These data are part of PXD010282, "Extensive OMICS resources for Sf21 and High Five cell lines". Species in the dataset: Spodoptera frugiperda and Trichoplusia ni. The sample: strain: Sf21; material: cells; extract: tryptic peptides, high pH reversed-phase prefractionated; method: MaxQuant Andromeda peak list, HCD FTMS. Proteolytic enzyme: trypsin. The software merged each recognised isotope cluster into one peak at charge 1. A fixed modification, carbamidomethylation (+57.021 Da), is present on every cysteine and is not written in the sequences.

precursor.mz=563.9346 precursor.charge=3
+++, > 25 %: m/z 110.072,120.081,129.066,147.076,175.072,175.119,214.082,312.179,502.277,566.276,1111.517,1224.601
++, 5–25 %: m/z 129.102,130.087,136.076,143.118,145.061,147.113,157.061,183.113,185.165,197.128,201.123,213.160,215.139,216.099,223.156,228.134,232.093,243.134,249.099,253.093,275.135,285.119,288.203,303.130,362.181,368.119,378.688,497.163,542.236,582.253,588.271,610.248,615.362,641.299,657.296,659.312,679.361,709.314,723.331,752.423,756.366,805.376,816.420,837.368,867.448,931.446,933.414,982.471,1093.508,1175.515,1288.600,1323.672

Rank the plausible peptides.
SSGAVIEDDHIPFM(ox)R
Confidence in the match: very strong
Other contenders: n/a

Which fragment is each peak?
Imm-H at 110.072; Imm-F at 120.081; a2+ at 147.076; b2-H2O+ at 157.061; b2+ at 175.072; y1+ at 175.119; b3-H2O+ at 214.082; int(SGA) at 216.099; int(GAV) at 228.134; b3+ at 232.093; a4+ at 275.135; b4-H2O+ at 285.119; b4+ at 303.130; int(DDH) at 368.119; int(EDDH) at 497.163; y4-CH4SO+ at 502.277; y4+ at 566.276; y5-CH4SO+ at 615.362; y5+ at 679.361; y6-CH4SO+ at 752.423; y6+ at 816.420; y7-CH4SO+ at 867.448; y7+ at 931.446; y8-CH4SO+ at 982.471; y9-CH4SO+ at 1111.517; y9+ at 1175.515; y10-CH4SO+ at 1224.601; y10+ at 1288.600; y11-CH4SO+ at 1323.672

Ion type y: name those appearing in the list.
y1, y4, y5, y6, y7, y9 and y10.

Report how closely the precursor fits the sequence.
Expected m/z 563.9349; deviation -0.5 ppm.

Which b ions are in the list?
b2, b3 and b4.